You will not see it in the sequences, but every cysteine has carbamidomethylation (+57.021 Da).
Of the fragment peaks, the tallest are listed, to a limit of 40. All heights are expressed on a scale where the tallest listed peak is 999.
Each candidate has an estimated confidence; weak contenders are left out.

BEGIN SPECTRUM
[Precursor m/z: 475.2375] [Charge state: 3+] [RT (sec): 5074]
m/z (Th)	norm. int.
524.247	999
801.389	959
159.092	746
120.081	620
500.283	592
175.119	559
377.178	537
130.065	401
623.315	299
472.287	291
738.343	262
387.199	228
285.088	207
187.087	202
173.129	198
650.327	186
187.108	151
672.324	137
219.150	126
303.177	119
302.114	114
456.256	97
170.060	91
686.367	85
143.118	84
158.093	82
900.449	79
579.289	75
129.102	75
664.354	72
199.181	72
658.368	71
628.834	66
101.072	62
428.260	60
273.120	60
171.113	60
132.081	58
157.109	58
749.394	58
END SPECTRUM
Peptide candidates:
1. RETIWDVFSDR, almost certain, 99%
Mods: none; Elemental formula: C63H94N18O20; Share of listed intensity explained: 71%; Bond coverage: 7 of 10; Species: Paracoccus denitrificans
Assignments: immonium F (120.081), y1-H2O (157.109), y1-NH3 (158.093), immonium W (159.092), y1 (175.119), y2-NH3 (273.120), int. WD (302.114), y3 (377.178), b3 (387.199), a4 (472.287), b4 (500.283), y4 (524.247), y5 (623.315), a5 (658.368), b5 (686.367), y6 (738.343), b6 (801.389)

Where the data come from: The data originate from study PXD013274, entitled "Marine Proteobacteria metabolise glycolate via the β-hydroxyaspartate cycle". The sample is from Paracoccus denitrificans PD1222. Recorded for this sample: strain: PD1222; material: cells; time: mid-exponential phase; extract: SDS lysate, tryptic peptides (SP3). Proteolysis was carried out with trypsin. Spectra were acquired on Q Exactive.